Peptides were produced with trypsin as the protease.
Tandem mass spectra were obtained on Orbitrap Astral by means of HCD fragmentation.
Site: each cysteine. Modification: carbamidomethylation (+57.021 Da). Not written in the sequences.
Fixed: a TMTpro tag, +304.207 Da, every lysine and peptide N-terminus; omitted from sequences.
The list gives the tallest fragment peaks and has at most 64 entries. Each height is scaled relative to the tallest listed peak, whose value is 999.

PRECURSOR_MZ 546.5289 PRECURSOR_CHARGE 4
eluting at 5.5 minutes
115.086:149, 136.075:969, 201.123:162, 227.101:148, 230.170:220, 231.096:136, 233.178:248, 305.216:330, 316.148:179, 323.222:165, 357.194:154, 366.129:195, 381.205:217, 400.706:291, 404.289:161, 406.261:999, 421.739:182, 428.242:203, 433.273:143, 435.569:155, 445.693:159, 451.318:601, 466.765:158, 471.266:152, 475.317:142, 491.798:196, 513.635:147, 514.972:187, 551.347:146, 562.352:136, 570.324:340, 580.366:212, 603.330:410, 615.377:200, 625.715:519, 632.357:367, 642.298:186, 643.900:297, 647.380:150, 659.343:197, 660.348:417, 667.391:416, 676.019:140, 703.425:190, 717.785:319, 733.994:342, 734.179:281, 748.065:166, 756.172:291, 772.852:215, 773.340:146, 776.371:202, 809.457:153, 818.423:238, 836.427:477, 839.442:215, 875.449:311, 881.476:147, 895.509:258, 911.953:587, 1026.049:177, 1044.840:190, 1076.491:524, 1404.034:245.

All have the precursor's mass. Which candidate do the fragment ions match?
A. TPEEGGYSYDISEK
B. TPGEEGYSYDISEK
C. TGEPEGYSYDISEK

Option: A; peptide: TPEEGGYSYDISEK.

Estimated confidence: 99%
Assignments:
- 451.318: y1 +K
- 580.366: y2 +E
- 667.391: y3 +S
- 895.509: y5 +DI
- 776.371: y11^2
- 406.261: b1 +T
- 632.357: b3 +PE
- 818.423: b5 +EG
- 875.449: b6 +G
- 562.352: y2-H2O
- 475.317: a2
- 316.148: int(DIS)
- 366.129: int(SYD)
- 136.075: Imm-Y
- 305.216: intact tag